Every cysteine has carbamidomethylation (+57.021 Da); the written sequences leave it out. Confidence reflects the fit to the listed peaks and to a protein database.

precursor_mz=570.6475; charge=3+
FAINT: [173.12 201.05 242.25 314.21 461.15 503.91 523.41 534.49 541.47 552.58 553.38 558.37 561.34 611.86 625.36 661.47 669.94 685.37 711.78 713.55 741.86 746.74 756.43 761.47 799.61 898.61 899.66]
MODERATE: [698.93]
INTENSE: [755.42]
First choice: SLLFSQLGEDLSK[Label:13C(6)15N(2)]EK[Label:13C(6)15N(2)]
Certainty: fairly high, 90%
PTMs: a heavy SILAC label on K13 and a heavy SILAC label on K15
Monoisotopic mass: 1708.9218 Da
Mass error: -0.7 ppm
Intensity explained: 81%
From protein: UDP-N-acetylmuramoyl-L-alanyl-D-glutamate--L-lysine ligase (murE, P65479)
Residues: 220-234
Organism: Staphylococcus aureus
Neutral mass: 1708.921 Da
Residues the ladder does not order: S1-L2, S5-K15
Assignments: 173.12 (a2) | 201.05 (b2) | 314.21 (b3) | 503.91 (y13³⁺) | 625.36 (y11²⁺) | 698.93 (y12²⁺) | 755.42 (y13²⁺)

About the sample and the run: The analysed material came from Staphylococcus aureus subsp. aureus str. Newman. Sample details: strain: Newman; material: cells; medium: chemically defined medium without methionine; treatment: methionine addition after methionine deprivation; dose: 10 mM methionine. The protease used was trypsin. Low-resolution MS/MS; allow 0.5 m/z on fragment masses.